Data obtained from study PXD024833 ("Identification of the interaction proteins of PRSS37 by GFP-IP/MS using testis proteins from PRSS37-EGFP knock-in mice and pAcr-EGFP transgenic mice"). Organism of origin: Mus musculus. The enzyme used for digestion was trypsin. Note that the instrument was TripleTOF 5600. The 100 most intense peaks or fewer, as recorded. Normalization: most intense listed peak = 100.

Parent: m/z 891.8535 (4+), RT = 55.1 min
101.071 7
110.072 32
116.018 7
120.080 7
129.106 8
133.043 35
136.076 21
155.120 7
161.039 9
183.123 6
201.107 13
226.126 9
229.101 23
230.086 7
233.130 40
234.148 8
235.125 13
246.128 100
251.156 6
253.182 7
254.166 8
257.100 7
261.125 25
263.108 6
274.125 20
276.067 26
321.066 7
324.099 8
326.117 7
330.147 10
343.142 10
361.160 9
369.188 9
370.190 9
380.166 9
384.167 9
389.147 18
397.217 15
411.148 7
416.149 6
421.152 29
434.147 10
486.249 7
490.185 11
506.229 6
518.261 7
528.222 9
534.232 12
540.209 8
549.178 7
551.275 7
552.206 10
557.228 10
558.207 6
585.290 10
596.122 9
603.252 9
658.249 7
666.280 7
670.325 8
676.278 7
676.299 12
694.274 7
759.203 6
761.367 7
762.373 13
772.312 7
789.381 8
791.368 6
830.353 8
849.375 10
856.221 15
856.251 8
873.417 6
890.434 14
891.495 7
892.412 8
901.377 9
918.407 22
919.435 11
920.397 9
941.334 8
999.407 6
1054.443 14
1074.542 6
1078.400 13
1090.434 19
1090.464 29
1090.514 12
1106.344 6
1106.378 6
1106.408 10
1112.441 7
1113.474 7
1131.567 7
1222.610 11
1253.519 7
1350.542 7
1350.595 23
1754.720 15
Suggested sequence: C(+57.02)LC(+57.02)DLYM(+15.99)HPYC(+57.02)C(+57.02)C(+57.02)DLHPYPYC(+57.02)LC(+57.02)YSK, probability 90%
Modified residues: carbamidomethylation on C1, carbamidomethylation on C3, oxidation on M7, carbamidomethylation on C11, carbamidomethylation on C12, carbamidomethylation on C13, carbamidomethylation on C21 and carbamidomethylation on C23
Elemental formula: C153H218N38O45S8
Share of listed intensity explained: 34%
Protein's organism: Mus musculus
What each peak is: 234.148 = y2, 557.228 = y4, 670.325 = y5, 830.353 = y6, 1090.464 = y8, 1253.519 = y9, 1350.595 = y10, 274.125 = b2, 434.147 = b3, 549.178 = b4, 540.209 = y4-NH3, 849.375 = y13-H2O 2+, 416.149 = b3-H2O, 676.278 = b10-H2O 2+, 133.043 = a1, 246.128 = a2, 389.147 = internal LC(+57.02)D, 421.152 = internal PYC(+57.02), 596.122 = internal C(+57.02)C(+57.02)C(+57.02)D, 110.072 = Imm-H, 136.076 = Imm-Y